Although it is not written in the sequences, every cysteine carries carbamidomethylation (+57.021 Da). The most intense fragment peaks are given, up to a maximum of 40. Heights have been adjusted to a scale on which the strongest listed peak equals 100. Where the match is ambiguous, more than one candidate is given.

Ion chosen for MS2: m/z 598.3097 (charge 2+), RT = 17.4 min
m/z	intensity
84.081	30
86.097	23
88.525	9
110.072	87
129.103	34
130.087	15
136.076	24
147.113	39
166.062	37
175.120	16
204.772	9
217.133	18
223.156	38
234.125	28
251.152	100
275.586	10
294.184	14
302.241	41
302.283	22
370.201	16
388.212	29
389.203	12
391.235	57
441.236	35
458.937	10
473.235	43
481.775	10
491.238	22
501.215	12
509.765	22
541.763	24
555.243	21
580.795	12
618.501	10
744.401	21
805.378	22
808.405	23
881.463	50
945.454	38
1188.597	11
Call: LHHGM[Oxidation]NVPFK
ID confidence: almost certain
Modified residues: oxidation on M5 | Chemical formula: C54H82N16O13S | Monoisotopic mass: 1194.5968 Da | Precursor error: +6.7 ppm | Backbone bonds with an ion: 6 of 9 | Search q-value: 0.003 | From protein: Ragulator complex protein LAMTOR4 (LAMTOR4, F7AE84) | Position in protein: 204-213 | Residues the ladder does not order: G4-V7
Annotation: 147.113 y1 | 294.184 y2 | 391.235 y3 | 808.405 y7 | 945.454 y8 | 473.235 y8(2+) | 541.763 y9(2+) | 251.152 b2 | 388.212 b3 | 805.378 b7 | 129.103 y1-H2O | 130.087 y1-NH3 | 744.401 y7-CH4SO | 881.463 y8-CH4SO | 441.236 y8-CH4SO(2+) | 509.765 y9-CH4SO(2+) | 370.201 b3-H2O | 223.156 a2 | 84.081 imm. K-NH3 | 86.097 imm. L/I | 110.072 imm. H

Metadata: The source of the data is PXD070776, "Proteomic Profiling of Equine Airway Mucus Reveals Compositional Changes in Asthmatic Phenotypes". This sample is of Equus caballus origin. Sample conditions: material: airway mucus from bronchoalveolar lavage fluid; extract: Alcian Blue precipitated mucus pellet, FASP tryptic digest. Proteins were digested with trypsin. Tandem mass spectra were obtained on Q Exactive HF by means of HCD fragmentation.